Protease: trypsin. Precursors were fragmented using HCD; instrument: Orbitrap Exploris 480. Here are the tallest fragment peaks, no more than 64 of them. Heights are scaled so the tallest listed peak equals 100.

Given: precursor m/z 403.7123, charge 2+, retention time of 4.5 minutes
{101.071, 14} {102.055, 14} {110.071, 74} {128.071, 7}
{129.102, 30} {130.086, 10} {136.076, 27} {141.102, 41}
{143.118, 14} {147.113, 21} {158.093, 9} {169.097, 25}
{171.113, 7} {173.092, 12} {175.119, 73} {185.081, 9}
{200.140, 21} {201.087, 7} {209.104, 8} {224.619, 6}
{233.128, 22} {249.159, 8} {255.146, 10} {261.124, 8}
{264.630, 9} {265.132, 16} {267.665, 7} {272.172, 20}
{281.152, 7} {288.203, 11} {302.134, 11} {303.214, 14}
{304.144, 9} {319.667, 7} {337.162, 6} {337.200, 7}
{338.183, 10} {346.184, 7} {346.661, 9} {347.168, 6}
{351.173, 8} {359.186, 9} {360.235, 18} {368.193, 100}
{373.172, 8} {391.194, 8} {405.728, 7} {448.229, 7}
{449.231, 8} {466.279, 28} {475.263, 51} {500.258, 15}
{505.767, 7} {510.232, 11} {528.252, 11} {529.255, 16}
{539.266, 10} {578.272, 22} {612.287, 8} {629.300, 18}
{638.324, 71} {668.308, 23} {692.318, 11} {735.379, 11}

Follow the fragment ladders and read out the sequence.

At charge 2+, a precursor m/z of 403.7123 gives a neutral mass of 805.410 Da.

y series | from C-terminus | start H2O + H+ (19.018):
y1 147.113: +128.095 = K
y2 303.214: +156.101 = R
y3 360.235: +57.021 = G
y4 475.263: +115.028 = tentatively D
y5 638.324: +163.061 = Y
y6 735.379: +97.055 = P
Whole peptide (MH+) minus the last y ion: 71.04 = A

Sequence with mass gaps: APY(115.028 Da)GRK.

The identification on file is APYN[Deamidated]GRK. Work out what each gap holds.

Gap 115.028 -> N[Deamidated] (115.027)
The peptide's calculated mass is 805.408 Da.

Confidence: 0.99
Assignments: y6 2+ = 368.193, y5 = 638.324, y4 = 475.263, a2 = 141.102, y1-H2O = 129.102, imm(Y) = 136.076, b2 = 169.097, y1 = 147.113, y3 = 360.235, y2 = 303.214, y6 = 735.379, y1-NH3 = 130.086, y5 2+ = 319.667